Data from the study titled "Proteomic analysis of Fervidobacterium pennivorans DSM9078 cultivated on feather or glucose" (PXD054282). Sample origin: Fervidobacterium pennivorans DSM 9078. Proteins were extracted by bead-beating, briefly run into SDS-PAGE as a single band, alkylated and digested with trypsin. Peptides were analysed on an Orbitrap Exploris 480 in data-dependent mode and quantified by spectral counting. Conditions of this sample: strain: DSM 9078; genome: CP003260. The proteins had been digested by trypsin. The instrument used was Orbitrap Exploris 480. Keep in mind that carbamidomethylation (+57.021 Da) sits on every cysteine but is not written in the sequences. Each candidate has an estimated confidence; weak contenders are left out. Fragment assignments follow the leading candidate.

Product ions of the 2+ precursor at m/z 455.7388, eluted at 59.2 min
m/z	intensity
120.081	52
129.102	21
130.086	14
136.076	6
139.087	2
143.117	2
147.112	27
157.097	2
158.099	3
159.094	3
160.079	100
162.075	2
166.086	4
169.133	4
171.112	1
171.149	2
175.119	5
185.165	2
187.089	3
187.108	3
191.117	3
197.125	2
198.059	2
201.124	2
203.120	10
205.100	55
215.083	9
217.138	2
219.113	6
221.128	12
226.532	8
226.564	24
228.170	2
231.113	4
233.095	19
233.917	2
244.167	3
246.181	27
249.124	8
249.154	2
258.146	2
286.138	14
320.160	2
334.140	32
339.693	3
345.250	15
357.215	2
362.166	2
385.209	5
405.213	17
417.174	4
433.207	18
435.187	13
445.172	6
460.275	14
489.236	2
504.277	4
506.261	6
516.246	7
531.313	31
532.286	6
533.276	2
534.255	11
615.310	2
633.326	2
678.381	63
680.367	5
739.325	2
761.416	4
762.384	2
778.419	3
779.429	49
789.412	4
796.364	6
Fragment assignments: {"Imm-F": 120.081, "y1-H2O": 129.102, "y1-NH3": 130.086, "y1": 147.112, "int(FA-CO)": 191.117, "a2": 205.100, "b2-H2O": 215.083, "int(FA)": 219.113, "int(TF-CO)": 221.128, "y2-H2O": 228.170, "int(TF-H2O)": 231.113, "b2": 233.095, "y2": 246.181, "int(TF)": 249.124, "int(ADV)": 286.138, "int(TFA)": 320.160, "int(FAD)": 334.140, "y6²⁺": 339.693, "y3": 345.250, "int(ADVV)": 385.209, "int(FADV)": 433.207, "int(TFAD)": 435.187, "y4": 460.275, "y5": 531.313, "y6": 678.381, "y7-H2O": 761.416, "y7": 779.429}
Sequence: MTFADVVK
Reliability: 99%
Next best: none in contention
Theoretical neutral mass: 909.4630 Da
Explained intensity: 63%
Backbone bonds with an ion: 7 of 7
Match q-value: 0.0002
From protein: Tyrosine--tRNA ligase (tyrS, H9UEM8)
Residues: 133-140
Measured neutral mass: 909.463 Da
Residues whose order the peaks leave open: none